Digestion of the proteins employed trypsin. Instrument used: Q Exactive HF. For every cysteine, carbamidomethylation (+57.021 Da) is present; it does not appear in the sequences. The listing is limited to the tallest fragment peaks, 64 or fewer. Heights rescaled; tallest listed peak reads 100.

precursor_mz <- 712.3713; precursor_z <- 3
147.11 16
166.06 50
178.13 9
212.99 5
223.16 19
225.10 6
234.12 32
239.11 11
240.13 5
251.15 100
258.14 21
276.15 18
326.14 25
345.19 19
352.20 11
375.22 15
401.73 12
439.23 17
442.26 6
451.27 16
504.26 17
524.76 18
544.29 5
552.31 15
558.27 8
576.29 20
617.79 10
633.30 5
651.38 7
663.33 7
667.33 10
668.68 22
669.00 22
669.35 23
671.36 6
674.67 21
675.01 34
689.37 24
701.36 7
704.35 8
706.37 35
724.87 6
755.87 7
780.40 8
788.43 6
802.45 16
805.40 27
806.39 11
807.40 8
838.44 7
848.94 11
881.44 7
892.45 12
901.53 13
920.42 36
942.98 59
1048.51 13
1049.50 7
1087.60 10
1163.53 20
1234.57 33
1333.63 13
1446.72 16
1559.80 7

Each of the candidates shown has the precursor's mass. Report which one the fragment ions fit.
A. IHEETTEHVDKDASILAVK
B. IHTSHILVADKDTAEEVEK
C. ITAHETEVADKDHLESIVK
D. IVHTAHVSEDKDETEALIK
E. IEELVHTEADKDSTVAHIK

Best fit: B

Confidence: near certain
Interpreted peaks: y1 (147.11) | a2 (223.16) | internal SH (225.10) | internal HT (239.11) | b2 (251.15) | y2-H2O (258.14) | y2 (276.15) | internal HTS (326.14) | b6++ (345.19) | b3 (352.20) | y3 (375.22) | b7++ (401.73) | b4 (439.23) | b8-H2O++ (442.26) | b8++ (451.27) | y4 (504.26) | y9++ (524.76) | b10++ (544.29) | b5-H2O (558.27) | b5 (576.29) | y11++ (617.79) | y5 (633.30) | y12++ (667.33) | b6-H2O (671.36) | y18+++ (674.67) | y18+++ iso1 (675.01) | b6 (689.37) | y6 (704.35) | precursor-H2O+++ (706.37) | y14++ (780.40) | b7 (802.45) | y7 (805.40) | y15++ (848.94) | y16++ (892.45) | b8 (901.53) | y8 (920.42) | y17++ (942.98) | y9 (1048.51) | b10 (1087.60) | y10 (1163.53) | y11 (1234.57) | y12 (1333.63) | y13 (1446.72) | y14 (1559.80)